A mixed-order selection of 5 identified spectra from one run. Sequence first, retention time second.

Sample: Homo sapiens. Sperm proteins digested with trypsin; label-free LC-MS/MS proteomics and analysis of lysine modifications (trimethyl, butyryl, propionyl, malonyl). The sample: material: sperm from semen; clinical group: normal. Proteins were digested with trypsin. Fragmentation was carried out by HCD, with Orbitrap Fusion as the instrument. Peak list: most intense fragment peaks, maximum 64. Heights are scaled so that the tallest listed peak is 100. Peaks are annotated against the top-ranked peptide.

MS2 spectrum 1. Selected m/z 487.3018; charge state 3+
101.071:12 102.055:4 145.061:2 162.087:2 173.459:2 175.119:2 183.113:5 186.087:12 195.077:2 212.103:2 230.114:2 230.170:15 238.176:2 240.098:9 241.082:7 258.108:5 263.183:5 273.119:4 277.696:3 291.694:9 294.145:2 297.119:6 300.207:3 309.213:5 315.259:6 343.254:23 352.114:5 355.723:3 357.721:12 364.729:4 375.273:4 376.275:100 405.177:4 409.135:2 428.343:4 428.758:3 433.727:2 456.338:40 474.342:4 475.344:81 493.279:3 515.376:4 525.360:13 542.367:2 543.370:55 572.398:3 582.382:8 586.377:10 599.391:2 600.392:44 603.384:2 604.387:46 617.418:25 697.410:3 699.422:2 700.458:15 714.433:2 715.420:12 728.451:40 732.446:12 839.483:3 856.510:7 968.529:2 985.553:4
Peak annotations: 376.275 -> y1 +K[+229.1629] | 475.344 -> y2 +V | 238.176 -> y2(2+) | 604.387 -> y3 +E | 732.446 -> y4 +Q | 343.254 -> b1 +[+229.1629]-L | 456.338 -> b2 +L | 543.370 -> b3 +S | 600.392 -> b4 +G | 728.451 -> b5 +Q | 856.510 -> b6 +Q | 985.553 -> b7 +E | 586.377 -> y3-H2O | 714.433 -> y4-H2O | 715.420 -> y4-NH3 | 357.721 -> y4-H2O(2+) | 525.360 -> b3-H2O | 582.382 -> b4-H2O | 839.483 -> b6-NH3 | 968.529 -> b7-NH3 | 315.259 -> a1 | 428.343 -> a2 | 515.376 -> a3 | 572.398 -> a4 | 700.458 -> a5 | 145.061 -> int(SG) | 186.087 -> int(GQ) | 230.114 -> int(QE-CO) | 240.098 -> int(QE-H2O) | 258.108 -> int(QE) | 273.119 -> int(SGQ) | 101.071 -> imm Q | 102.055 -> imm E | 230.170 -> intact tag
Leading candidate: [+229.1629]-LLSGQQEVK[+229.1629] (very high, 99%)
tR = 20.9 min

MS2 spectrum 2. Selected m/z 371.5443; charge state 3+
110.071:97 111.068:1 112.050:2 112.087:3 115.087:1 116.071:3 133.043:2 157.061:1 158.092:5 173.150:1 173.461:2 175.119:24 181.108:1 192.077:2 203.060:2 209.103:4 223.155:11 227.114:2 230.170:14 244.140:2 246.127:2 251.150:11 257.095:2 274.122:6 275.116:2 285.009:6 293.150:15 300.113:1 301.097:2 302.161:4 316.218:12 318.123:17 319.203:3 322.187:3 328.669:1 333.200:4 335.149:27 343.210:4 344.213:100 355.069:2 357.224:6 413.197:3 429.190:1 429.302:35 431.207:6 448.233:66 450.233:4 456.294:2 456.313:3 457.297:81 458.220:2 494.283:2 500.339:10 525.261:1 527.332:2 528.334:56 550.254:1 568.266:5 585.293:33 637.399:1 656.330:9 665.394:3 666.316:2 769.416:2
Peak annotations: 175.119 -> y1 +R | 335.149 -> y2 +C[+57.0215] | 448.233 -> y3 +L | 585.293 -> y4 +H | 293.150 -> y4(2+) | 656.330 -> y5 +A | 328.669 -> y5(2+) | 769.416 -> y6 +L | 344.213 -> b1 +[+229.1629]-N | 457.297 -> b2 +L | 528.334 -> b3 +A | 665.394 -> b4 +H | 333.200 -> b4(2+) | 158.092 -> y1-NH3 | 318.123 -> y2-NH3 | 431.207 -> y3-NH3 | 568.266 -> y4-NH3 | 316.218 -> a1 | 429.302 -> a2 | 500.339 -> a3 | 637.399 -> a4 | 181.108 -> int(AH-CO) | 209.103 -> int(AH) | 223.155 -> int(HL-CO) | 246.127 -> int(LC[+57.0215]-CO) | 251.150 -> int(HL) | 274.122 -> int(LC[+57.0215]) | 322.187 -> int(LAH) | 110.071 -> imm H | 112.087 -> imm R-NH3 | 133.043 -> imm C(cam) | 230.170 -> intact tag
Leading candidate: [+229.1629]-NLAHLC[+57.0215]R (very high, 99%)
tR = 14.3 min

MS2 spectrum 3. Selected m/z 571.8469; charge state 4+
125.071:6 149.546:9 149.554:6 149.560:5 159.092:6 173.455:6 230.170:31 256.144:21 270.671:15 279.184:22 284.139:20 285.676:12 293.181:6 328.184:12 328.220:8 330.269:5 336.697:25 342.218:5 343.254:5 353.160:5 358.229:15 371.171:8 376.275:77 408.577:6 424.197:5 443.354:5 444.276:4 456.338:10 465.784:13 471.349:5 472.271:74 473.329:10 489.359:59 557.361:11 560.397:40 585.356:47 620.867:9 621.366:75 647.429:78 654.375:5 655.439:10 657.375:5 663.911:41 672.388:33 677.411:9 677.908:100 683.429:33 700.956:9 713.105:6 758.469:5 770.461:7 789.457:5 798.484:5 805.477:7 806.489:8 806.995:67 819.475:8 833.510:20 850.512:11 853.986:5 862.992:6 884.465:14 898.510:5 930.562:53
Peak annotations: 376.275 -> y1 +K[+229.1629] | 489.359 -> y2 +L | 560.397 -> y3 +A | 647.429 -> y4 +S | 833.510 -> y5 +W | 930.562 -> y6 +P | 465.784 -> y6(2+) | 700.956 -> y8(2+) +K[+229.1629]I | 758.469 -> y9(2+) +D | 806.995 -> y10(2+) +P | 850.512 -> y11(2+) +S | 358.229 -> b1 +[+229.1629]-Q | 472.271 -> b2 +N | 585.356 -> b3 +I | 672.388 -> b4 +S | 884.465 -> b6 +PD | 621.366 -> b7(2+) +K[+229.1629] | 677.908 -> b8(2+) +I | 819.475 -> b10(2+) +PW | 862.992 -> b11(2+) +S | 898.510 -> b12(2+) +A | 471.349 -> y2-H2O | 798.484 -> y10-NH3(2+) | 654.375 -> b4-H2O | 853.986 -> b11-H2O(2+) | 444.276 -> a2 | 557.361 -> a3 | 256.144 -> int(PW-CO) | 284.139 -> int(PW) | 353.160 -> int(PWS-H2O) | 371.171 -> int(PWS) | 657.375 -> int(SPDK[+229.1629]) | 683.429 -> int(PDK[+229.1629]I) | 159.092 -> imm W | 230.170 -> intact tag
Leading candidate: [+229.1629]-QNISPDK[+229.1629]IPWSALK[+229.1629] (very high, 99%)
tR = 28.4 min

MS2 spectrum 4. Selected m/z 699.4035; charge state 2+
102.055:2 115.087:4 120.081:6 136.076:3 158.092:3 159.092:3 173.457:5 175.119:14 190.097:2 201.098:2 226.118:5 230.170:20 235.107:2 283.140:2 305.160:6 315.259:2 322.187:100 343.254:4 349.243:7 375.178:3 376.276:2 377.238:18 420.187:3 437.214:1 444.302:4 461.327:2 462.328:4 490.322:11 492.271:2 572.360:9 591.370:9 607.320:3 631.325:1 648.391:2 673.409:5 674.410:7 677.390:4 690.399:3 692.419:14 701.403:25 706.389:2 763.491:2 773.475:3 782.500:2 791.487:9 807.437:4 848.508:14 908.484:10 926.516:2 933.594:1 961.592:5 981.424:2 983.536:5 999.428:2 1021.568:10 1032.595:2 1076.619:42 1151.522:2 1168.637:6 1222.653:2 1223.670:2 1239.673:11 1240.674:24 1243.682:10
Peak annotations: 175.119 -> y1 +R | 322.187 -> y2 +F | 437.214 -> y3 +D | 607.320 -> y5 +GI | 706.389 -> y6 +V | 807.437 -> y7 +T | 908.484 -> y8 +T | 1021.568 -> y9 +I | 377.238 -> b1 +[+229.1629]-F | 490.322 -> b2 +I | 591.370 -> b3 +T | 692.419 -> b4 +T | 791.487 -> b5 +V | 848.508 -> b6 +G | 961.592 -> b7 +I | 1076.619 -> b8 +D | 158.092 -> y1-NH3 | 305.160 -> y2-NH3 | 420.187 -> y3-NH3 | 674.410 -> b4-H2O | 773.475 -> b5-H2O | 349.243 -> a1 | 462.328 -> a2 | 763.491 -> a5 | 933.594 -> a7 | 690.399 -> precursor-H2O(2+) | 120.081 -> imm F | 230.170 -> intact tag
Leading candidate: [+229.1629]-FITTVGIDFR (very high, 99%)
tR = 32.3 min

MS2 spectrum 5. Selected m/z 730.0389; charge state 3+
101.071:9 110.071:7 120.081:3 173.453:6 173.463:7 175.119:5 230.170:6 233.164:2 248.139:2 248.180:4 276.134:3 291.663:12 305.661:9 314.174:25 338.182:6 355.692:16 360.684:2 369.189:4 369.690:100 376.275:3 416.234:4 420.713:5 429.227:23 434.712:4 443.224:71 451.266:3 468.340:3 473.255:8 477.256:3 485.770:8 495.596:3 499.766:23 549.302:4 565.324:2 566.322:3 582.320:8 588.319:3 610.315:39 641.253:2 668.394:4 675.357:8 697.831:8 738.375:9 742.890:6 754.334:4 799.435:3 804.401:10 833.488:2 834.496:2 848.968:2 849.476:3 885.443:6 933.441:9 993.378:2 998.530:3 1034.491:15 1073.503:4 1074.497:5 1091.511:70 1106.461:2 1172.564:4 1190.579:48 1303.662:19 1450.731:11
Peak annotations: 175.119 -> y1 +R | 338.182 -> y2 +Y | 451.266 -> y3 +I | 588.319 -> y4 +H | 675.357 -> y5 +S | 804.401 -> y6 +E | 933.441 -> y7 +E | 1034.491 -> y8 +T | 1091.511 -> y9 +G | 1190.579 -> y10 +V | 1303.662 -> y11 +L | 1450.731 -> y12 +F | 416.234 -> b2 +[+229.1629]-GE | 473.255 -> b3 +G | 610.315 -> b4 +H | 305.661 -> b4(2+) | 738.375 -> b5 +Q | 369.690 -> b5(2+) | 885.443 -> b6 +F | 443.224 -> b6(2+) | 998.530 -> b7 +L | 499.766 -> b7(2+) | 549.302 -> b8(2+) +V | 1073.503 -> y9-H2O | 1172.564 -> y10-H2O | 360.684 -> b5-H2O(2+) | 434.712 -> b6-NH3(2+) | 582.320 -> a4 | 248.139 -> int(QF-CO) | 276.134 -> int(QF) | 101.071 -> imm Q | 110.071 -> imm H | 120.081 -> imm F | 230.170 -> intact tag | 1074.497 -> y9-H2O isotope
Leading candidate: [+229.1629]-GEGHQFLVGTEESHIYR (very high, 99%)
tR = 19.1 min